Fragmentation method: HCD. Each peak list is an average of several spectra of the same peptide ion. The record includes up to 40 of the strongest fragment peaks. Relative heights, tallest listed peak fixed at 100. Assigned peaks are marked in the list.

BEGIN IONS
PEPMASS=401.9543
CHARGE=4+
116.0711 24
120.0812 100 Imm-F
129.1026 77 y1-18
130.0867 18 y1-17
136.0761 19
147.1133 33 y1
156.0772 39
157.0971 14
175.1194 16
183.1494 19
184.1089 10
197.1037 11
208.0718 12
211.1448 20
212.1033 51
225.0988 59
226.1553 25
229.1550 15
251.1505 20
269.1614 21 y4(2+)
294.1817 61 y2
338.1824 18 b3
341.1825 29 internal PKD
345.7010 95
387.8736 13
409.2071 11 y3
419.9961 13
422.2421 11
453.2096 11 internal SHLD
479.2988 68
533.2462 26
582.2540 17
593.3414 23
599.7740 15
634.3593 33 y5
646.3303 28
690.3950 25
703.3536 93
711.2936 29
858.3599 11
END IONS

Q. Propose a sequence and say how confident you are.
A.
- ISHLDEEFPKDFK (99%)

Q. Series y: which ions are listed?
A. y1, y2, y3, y4 and y5.